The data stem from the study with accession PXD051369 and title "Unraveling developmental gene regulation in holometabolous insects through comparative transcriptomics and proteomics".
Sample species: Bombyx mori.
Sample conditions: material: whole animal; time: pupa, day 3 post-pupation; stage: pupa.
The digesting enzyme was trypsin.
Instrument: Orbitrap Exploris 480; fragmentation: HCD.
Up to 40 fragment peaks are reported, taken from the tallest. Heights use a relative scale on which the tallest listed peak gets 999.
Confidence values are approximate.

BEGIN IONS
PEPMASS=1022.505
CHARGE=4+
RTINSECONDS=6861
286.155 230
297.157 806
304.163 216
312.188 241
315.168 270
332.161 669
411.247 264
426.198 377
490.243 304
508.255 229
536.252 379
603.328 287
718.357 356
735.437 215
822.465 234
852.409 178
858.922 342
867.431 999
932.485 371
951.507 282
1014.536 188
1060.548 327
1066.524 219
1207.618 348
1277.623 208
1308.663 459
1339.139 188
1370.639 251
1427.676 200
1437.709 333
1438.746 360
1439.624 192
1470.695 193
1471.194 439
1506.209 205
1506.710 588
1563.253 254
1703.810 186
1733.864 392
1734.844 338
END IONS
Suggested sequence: YSVWIGGSILASLSTFQQM[+15.9949]WISKEEYDESGPGIVHR, probability 90%
Chemical formula: C185H276N46O57S; Matched intensity: 37%; Cleavages seen: 10 of 35; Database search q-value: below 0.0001; Source protein: Actin, muscle-type A1 (P07836); Residues the ladder does not order: S2-W4, I5-L10, S12-L13, S14-Y26, G30-I33, V34-R36
Peak identities:
315.168: int(IGGS)
332.161: b3-H2O
411.247: y3
508.255: a4
536.252: b4
735.437: y7
822.465: y8
951.507: y9
1066.524: y10
1308.663: y35 3+
1370.639: y23 2+
1470.695: y25 2+
1471.194: y25 2+ isotope
1506.209: y26 2+
1506.710: y26 2+ isotope